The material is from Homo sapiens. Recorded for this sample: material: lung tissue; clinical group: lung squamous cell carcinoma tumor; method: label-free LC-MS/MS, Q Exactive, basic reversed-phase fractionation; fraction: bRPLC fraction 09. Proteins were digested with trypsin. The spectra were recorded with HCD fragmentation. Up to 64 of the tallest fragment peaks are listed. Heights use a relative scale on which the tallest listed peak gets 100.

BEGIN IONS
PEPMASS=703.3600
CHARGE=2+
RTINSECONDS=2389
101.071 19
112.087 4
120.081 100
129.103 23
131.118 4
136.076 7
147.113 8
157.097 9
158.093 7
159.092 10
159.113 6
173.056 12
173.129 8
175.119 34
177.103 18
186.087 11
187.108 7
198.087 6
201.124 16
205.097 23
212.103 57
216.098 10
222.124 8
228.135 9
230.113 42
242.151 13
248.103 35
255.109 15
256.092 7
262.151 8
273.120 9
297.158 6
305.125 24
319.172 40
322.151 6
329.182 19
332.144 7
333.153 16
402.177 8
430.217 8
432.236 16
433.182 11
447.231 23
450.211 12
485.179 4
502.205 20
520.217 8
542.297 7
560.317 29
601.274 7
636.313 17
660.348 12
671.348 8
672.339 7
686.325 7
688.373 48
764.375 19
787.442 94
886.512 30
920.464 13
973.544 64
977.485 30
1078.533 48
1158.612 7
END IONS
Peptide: [+43.0058]-GFGQSVVQLQGSR
Probability correct: 99%
Calculated mass: 1404.7110 Da | Mass error: -3.9 ppm | Cleavages seen: 11 of 12 | From protein: Integrin alpha-M (ITGAM, P11215) | Precursor neutral mass: 1404.705 Da
Assigned peaks: 101.071 immonium Q, 112.087 immonium R-NH3, 120.081 immonium F, 158.093 y1-NH3+, 159.113 int(SV-CO), 175.119 y1+, 177.103 int(FG-CO), 186.087 int(GQ), 187.108 int(SV), 198.087 int(QS-H2O), 205.097 int(FG), 216.098 int(QS), 228.135 int(VQ), 242.151 int(QL), 248.103 b2+, 255.109 int(GQS-H2O), 262.151 y2+, 273.120 int(GQS), 305.125 b3+, 319.172 y3+, 333.153 int(FGQ), 433.182 b4+, 447.231 y4+, 502.205 b5-H2O+, 520.217 b5+, 560.317 y5+, 601.274 b6-H2O+, 671.348 y6-NH3+, 688.373 y6+, 787.442 y7+, 886.512 y8+, 973.544 y9+